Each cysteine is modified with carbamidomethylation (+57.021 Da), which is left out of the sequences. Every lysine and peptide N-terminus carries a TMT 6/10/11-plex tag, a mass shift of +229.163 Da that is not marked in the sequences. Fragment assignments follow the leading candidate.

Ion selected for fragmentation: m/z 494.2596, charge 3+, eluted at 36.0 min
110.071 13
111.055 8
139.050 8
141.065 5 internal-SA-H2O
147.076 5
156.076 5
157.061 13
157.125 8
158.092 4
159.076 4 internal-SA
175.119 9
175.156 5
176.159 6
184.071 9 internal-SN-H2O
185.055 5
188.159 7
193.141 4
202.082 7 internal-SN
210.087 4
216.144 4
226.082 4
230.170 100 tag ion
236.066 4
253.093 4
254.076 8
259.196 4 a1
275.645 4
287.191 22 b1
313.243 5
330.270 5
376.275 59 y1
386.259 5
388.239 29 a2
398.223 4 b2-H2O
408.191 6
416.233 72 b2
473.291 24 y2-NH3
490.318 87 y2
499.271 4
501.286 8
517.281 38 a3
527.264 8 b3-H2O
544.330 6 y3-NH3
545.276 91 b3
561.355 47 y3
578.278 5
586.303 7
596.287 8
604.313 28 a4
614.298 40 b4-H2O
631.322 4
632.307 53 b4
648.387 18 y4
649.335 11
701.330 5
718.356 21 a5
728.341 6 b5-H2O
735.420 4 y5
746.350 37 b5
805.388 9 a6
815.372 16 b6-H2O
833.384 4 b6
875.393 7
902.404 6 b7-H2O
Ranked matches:
1. GEESNSSANK (prob. 0.99)
PTMs: only the fixed ones
Precursor mass error: -0.1 ppm
Explained intensity: 80%
Backbone bonds with an ion: 9 of 9
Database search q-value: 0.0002
Measured neutral mass: 1479.757 Da
Order not shown by the fragments: none

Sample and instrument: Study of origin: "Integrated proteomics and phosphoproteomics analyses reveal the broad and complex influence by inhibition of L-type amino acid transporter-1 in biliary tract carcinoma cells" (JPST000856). Species: Homo sapiens. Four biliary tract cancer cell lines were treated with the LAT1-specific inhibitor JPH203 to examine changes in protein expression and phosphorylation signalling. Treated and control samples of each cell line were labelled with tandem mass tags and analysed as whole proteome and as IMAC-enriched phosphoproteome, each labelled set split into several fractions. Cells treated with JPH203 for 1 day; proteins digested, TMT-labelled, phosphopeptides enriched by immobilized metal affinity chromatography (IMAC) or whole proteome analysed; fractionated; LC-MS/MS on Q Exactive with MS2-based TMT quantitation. Sample details: strain: KKU-100; material: biliary tract cancer cells; extract: whole proteome. Enzyme used for proteolysis: trypsin. Spectra were acquired on Q Exactive.